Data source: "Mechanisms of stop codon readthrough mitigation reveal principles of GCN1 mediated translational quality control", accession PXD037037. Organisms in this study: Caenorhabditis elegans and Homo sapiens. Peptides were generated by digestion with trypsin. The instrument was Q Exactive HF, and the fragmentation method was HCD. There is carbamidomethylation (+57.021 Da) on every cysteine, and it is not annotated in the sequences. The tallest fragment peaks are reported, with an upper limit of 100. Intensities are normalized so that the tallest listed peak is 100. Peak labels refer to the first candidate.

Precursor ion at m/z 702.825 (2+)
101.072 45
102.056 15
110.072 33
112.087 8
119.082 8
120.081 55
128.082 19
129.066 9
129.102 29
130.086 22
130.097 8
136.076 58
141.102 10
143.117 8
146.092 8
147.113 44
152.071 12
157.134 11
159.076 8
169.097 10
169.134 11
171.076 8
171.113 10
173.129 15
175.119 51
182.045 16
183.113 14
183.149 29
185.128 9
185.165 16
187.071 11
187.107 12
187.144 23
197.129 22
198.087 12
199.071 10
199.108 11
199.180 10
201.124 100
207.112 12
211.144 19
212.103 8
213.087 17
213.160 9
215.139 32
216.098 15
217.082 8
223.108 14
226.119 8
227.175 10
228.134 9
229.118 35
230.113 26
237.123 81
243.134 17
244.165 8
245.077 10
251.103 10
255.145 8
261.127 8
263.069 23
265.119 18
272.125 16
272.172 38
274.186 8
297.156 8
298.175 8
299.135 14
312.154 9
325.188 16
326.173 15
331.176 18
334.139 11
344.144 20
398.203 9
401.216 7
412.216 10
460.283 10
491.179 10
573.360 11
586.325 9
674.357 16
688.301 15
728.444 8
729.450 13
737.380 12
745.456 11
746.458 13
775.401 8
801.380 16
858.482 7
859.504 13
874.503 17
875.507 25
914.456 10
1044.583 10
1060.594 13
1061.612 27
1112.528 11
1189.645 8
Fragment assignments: 101.072 imm(Q); 129.102 y1-H2O; 130.086 y1-NH3; 136.076 imm(Y); 147.113 y1; 201.124 a2; 229.118 b2; 344.144 b3; 491.179 b4; 688.301 y5; 801.380 y6; 914.456 y7; 1112.528 y9-CH4SO
Candidates:
1. DLDM(ox)LLM(diox)QSYK [0.75]
Precursor neutral mass: 1403.635 Da